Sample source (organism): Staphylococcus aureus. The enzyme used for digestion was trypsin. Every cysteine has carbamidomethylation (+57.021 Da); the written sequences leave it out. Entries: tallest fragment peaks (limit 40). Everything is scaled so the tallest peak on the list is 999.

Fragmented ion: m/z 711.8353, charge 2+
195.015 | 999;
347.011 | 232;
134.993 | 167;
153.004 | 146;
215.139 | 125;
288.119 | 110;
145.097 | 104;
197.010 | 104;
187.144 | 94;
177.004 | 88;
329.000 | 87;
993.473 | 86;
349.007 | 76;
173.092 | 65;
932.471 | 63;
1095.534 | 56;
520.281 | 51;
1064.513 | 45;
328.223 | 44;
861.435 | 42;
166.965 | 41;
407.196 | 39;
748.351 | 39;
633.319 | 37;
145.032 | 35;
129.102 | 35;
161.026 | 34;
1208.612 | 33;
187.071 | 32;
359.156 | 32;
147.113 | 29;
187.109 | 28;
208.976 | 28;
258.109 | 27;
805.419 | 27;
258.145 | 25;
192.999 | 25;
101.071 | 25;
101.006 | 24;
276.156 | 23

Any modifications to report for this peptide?
None to report.

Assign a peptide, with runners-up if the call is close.
- TADAAGMDAVIMEK | 99%

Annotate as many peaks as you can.
y1 147.113, y2 276.156, y3 407.196, y4 520.281, y7 805.419, y9 993.473, y10 1064.513, b2 173.092, b3 288.119, b4 359.156, y1-H2O 129.102, y2-H2O 258.145, a2 145.097

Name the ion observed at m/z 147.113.
The signal at m/z 147.113 is annotated y1: the last residue (K), charge 1+.

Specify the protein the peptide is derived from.
RNA methyltransferase (spoU, A0A0D6HSH1), residues 125 to 138; it is shared, with other genes numbering 6.

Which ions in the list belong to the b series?
b2, b3 and b4.